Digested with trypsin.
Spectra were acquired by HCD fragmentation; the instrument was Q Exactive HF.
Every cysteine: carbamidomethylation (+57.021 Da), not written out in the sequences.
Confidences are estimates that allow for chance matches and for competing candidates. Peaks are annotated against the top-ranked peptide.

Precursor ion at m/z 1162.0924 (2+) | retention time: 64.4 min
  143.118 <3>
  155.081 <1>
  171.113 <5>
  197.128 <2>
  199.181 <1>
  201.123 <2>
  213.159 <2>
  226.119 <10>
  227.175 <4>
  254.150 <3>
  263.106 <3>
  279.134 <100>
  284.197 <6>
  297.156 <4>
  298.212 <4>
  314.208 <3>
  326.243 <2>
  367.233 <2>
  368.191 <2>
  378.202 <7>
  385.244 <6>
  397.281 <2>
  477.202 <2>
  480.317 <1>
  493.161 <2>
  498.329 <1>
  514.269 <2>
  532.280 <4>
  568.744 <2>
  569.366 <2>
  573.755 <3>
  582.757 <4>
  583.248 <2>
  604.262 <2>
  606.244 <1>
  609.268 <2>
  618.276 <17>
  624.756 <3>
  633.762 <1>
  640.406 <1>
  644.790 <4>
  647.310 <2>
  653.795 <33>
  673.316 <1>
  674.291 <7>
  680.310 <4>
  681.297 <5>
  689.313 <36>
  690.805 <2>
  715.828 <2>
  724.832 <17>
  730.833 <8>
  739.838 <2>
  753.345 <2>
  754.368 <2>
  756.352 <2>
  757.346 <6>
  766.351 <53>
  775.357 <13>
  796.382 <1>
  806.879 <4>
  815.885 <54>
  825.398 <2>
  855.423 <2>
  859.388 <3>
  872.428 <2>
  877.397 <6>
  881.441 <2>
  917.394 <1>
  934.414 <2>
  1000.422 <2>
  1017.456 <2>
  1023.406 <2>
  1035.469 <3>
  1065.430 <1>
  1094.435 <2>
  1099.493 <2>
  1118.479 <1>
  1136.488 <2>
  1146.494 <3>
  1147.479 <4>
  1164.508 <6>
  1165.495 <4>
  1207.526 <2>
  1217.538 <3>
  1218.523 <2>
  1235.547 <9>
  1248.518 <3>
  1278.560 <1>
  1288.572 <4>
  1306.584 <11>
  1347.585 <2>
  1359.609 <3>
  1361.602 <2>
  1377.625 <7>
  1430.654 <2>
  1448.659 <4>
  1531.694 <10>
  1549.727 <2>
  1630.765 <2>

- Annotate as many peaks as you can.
  y2	279.13
y3	378.20
b2	171.11
b3	284.20
b4	385.24
b5	532.28
b6	647.31
b8	877.40
b9	934.41
b10	1035.47
b11	1164.51
b12	1235.55
b13	1306.58
b14	1377.63
b15	1448.66
b4-H2O	367.23
b5-H2O	514.27
b8-H2O	859.39
b10-H2O	1017.46
b11-H2O	1146.49
b12-H2O	1217.54
b13-H2O	1288.57
b14-H2O	1359.61
b15-H2O	1430.65
b16-H2O	1531.69
b17-H2O	1630.77
a2	143.12
internal LLA	298.21
internal VLT	314.21
internal VLL	326.24
internal VLLA	397.28
internal LTM(+15.99)D	477.20
internal TM(+15.99)DE	493.16

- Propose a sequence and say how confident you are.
  AVLTM(+15.99)DETGTEAAAATVLLAVPY - 0.99

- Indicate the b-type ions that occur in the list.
  b2, b3, b4, b5, b6, b8, b9, b10, b11, b12, b13, b14 and b15.

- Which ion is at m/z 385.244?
  The peak at m/z 385.244 is the ion b4, which here means the first 4 residues (AVLT), charge 1+.

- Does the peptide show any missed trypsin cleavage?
  No missed cleavages.